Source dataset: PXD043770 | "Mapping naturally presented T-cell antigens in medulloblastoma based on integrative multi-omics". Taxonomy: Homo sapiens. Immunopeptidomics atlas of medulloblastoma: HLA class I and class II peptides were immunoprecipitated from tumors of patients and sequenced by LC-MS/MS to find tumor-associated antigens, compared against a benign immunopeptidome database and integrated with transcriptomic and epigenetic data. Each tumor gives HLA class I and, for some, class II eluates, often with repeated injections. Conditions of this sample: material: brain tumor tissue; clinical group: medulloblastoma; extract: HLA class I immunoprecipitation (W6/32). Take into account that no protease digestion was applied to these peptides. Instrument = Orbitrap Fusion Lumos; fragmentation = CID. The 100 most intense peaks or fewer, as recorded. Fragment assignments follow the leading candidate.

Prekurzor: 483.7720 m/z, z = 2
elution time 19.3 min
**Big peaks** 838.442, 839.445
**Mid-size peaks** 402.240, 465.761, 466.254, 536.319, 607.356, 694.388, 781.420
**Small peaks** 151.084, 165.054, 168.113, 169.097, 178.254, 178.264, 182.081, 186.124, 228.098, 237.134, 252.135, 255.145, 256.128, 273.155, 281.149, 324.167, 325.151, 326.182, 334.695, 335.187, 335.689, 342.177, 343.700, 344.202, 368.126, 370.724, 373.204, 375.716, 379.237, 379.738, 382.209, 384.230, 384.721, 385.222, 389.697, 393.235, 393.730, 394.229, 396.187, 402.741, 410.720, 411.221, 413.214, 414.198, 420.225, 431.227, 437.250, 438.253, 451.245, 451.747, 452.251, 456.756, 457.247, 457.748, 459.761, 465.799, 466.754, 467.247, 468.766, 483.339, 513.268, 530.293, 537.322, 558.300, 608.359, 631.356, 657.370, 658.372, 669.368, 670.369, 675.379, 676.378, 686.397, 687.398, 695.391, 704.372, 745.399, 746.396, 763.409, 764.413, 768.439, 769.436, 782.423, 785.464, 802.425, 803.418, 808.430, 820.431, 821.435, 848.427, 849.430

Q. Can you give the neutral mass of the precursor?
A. Mass (neutral) 965.529 Da, computed as (m/z − 1.00728) × 2.

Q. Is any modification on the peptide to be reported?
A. No modifications to list.

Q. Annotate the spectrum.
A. y1 182.08, y2 281.15, y3 437.25, y4 536.32, y5 607.36, y6 694.39, y7 781.42, y8 838.44, b2 186.12, b3 273.16, b5 431.23, b6 530.29, b7 686.40, b7++ 343.70, b8 785.46, b8++ 393.24, y3-NH3 420.23, y6-H2O 676.38, y7-H2O 763.41, y7-H2O++ 382.21, y8-H2O 820.43, y8-H2O++ 410.72, b2-H2O 168.11, b2-NH3 169.10, b3-H2O 255.15, b3-NH3 256.13, b4-H2O 342.18, b5-H2O 413.21, b5-NH3 414.20, b6-NH3 513.27, b7-NH3 669.37, b7-H2O++ 334.70, b7-NH3++ 335.19, b8-NH3 768.44, b8-H2O++ 384.23, b8-NH3++ 384.72, b7-NH3++ 13C 335.69, b7++ 13C 344.20, b8-NH3++ 13C 385.22, y8-H2O++ 13C 411.22, y3 13C 438.25, y4 13C 537.32, y5 13C 608.36, b7-NH3 13C 670.37, b7 13C 687.40, y6 13C 695.39, y7-H2O 13C 764.41, b8-NH3 13C 769.44, y7 13C 782.42, y8-H2O 13C 821.44, y8 13C 839.45

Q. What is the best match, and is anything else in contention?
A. KGSSAVRVY
P(correct): 99%